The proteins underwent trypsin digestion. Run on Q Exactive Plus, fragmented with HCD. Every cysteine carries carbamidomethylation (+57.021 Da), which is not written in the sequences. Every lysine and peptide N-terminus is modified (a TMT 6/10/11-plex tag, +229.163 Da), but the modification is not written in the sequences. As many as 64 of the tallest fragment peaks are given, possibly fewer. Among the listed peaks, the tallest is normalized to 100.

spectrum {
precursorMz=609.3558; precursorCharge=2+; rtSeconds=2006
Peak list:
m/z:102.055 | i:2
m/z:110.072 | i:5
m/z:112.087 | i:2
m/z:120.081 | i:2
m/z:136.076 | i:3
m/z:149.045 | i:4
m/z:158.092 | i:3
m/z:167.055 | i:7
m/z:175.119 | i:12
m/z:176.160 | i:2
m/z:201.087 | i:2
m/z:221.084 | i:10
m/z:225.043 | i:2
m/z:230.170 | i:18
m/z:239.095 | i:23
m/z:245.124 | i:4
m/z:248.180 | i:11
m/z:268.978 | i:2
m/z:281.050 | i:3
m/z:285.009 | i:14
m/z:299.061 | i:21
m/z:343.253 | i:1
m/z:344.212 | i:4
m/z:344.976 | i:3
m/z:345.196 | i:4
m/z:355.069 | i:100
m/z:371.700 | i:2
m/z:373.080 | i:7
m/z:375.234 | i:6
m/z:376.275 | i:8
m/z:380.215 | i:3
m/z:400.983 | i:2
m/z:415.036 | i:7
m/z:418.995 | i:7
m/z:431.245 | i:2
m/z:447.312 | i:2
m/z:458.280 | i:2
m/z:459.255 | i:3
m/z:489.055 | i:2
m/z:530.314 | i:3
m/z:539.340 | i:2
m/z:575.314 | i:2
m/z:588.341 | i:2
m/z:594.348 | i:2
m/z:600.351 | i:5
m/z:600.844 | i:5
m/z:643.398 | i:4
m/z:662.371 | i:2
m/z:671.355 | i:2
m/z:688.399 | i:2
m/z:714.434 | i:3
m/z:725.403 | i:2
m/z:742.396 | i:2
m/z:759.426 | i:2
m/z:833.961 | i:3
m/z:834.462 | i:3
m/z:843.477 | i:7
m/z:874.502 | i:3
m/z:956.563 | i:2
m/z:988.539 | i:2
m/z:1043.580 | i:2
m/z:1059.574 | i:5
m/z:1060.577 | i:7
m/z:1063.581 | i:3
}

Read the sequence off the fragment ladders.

The precursor is at m/z 609.3558, its charge is 2+, and its neutral mass is 1216.697 Da.

Here is the y series, read from the C-terminus and starting from water plus a proton (19.018):
y1 175.119: +156.101 = R
y3 375.234: +200.115 = a gap that fits L/I + S, or T + V (order open)
y5 575.314: +200.080 = a gap that fits A + E (order open)
y6 688.399: +113.085 = L/I
y8 874.502: +186.103 = a gap that fits S + V (order open)
MH+ exceeds the last y ion by 343.20, corresponding to N with the terminal +229.16

b series, read from the N-terminus, starting from a proton (1.007):
b1 344.212: +343.205 = N with the terminal +229.16
b2 431.245: +87.033 = S
b3 530.314: +99.069 = V
b4 643.398: +113.084 = L/I
b5 714.434: +71.036 = A
b6 843.477: +129.043 = E
b7 956.563: +113.086 = L/I
Gap from the last b ion to MH+ - H2O: 243.13 = a gap that fits R + S (order open)

The complement of y 175.119 lies 87.03 from b 956.563: S

The matched peptide reads NSVLAELSR and has a calculated mass of 1216.698 Da. The steps do not tell L from I, so the letters chosen there are not shown by the ladders.

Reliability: 0.99
Matched peaks: imm(E) at 102.055; imm(R-NH3) at 112.087; y1-NH3 at 158.092; y1 at 175.119; whole tag at 230.170; y2-NH3 at 245.124; b1 at 344.212; y3 at 375.234; b2 at 431.245; b3 at 530.314; y5 at 575.314; parent-H2O++ at 600.351; parent-NH3++ at 600.844; b4 at 643.398; y6 at 688.399; b5 at 714.434; b6 at 843.477; y8 at 874.502; b7 at 956.563